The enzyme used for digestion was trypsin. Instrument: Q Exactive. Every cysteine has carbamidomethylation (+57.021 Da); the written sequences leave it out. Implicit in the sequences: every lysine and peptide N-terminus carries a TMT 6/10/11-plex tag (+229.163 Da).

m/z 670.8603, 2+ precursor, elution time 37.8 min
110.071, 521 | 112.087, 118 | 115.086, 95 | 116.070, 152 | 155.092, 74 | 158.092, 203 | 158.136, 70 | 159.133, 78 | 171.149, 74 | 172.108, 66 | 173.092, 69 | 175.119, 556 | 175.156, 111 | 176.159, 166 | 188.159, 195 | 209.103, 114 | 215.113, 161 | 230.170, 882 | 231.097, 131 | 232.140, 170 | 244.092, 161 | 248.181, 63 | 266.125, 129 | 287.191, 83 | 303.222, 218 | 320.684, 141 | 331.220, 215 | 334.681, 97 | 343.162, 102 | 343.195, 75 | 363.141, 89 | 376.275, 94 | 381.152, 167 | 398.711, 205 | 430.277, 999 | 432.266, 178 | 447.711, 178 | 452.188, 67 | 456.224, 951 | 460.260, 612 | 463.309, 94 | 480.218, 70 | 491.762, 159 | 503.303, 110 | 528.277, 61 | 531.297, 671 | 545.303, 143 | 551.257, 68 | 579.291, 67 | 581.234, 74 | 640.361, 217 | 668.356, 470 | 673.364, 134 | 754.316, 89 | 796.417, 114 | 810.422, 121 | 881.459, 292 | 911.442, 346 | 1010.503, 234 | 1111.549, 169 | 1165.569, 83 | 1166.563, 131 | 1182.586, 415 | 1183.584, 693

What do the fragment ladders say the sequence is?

From precursor m/z 670.8603 and charge 2+, the neutral mass comes to 1339.706 Da.

Stepping through the y ions from the C-terminus, beginning from water plus a proton (19.018):
y1 175.119: +156.101 = R
y2 232.140: +57.021 = G
y4 430.277: +198.137 = a mass that would fit V + V
y5 545.303: +115.026 = D
y6 673.364: +128.061 = Q
y7 810.422: +137.058 = H
y8 881.459: +71.037 = A
From the last y ion up to MH+: 459.25 = perhaps E + T, or M + V, after taking off the terminal +229.16 (order unknown)

b ions in order from the N-terminus, measured from a proton (1.007):
b1 331.220: +330.213 = T with the terminal +229.16
b2 460.260: +129.040 = E
b3 531.297: +71.037 = A
b4 668.356: +137.059 = H
b5 796.417: +128.061 = Q
b6 911.442: +115.025 = D
b7 1010.503: +99.061 = V
From the last b ion to the whole peptide (MH+, less water): 312.20 = a mass that would fit R + R

Given the precursor mass, the b ion at 1010.503 and the y ion at 232.140 break bonds that are 99.08 apart: V

Match = TEAHQDVVGR, mass (calc.) = 1339.705 Da.

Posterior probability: 99%
Peak assignments: 110.071 [imm(H)]; 112.087 [imm(R-NH3)]; 158.092 [y1-NH3]; 175.119 [y1]; 209.103 [int. AH]; 215.113 [y2-NH3]; 230.170 [tag ion]; 232.140 [y2]; 244.092 [int. QD]; 266.125 [int. HQ]; 303.222 [a1]; 331.220 [b1]; 343.162 [int. QDV]; 381.152 [int. HQD]; 398.711 [b5(2+)]; 430.277 [y4]; 432.266 [a2]; 447.711 [b6-NH3(2+)]; 452.188 [int. AHQD]; 456.224 [b6(2+)]; 460.260 [b2]; 480.218 [int. HQDV]; 503.303 [a3]; 528.277 [y5-NH3]; 531.297 [b3]; 545.303 [y5]; 640.361 [a4]; 668.356 [b4]; 673.364 [y6]; 796.417 [b5]; 810.422 [y7]; 881.459 [y8]; 911.442 [b6]; 1010.503 [b7]